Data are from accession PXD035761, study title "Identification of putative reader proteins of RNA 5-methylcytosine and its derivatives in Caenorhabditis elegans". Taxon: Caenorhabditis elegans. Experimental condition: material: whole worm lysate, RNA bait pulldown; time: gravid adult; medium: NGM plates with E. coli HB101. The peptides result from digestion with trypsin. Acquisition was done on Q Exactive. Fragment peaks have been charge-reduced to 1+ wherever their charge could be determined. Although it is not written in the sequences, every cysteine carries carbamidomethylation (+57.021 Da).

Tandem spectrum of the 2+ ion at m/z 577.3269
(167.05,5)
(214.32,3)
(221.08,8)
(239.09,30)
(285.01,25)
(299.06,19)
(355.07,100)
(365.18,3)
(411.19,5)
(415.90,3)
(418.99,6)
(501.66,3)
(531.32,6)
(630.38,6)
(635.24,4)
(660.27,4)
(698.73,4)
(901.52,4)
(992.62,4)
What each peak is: 411.19 (b_4), 531.32 (y_5), 630.38 (y_6)
Best match: [Gln->pyro-Glu]-QGELLVGVLDK (0.90)
Mods: cyclisation to pyroglutamate on the N-terminus | Mass error: +0.2 ppm | Protein: DNA-directed RNA polymerase subunit (rpoa-1, G5ED21) | Protein positions: 776-786 | Taxon: Caenorhabditis elegans | Measured neutral mass: 1152.639 Da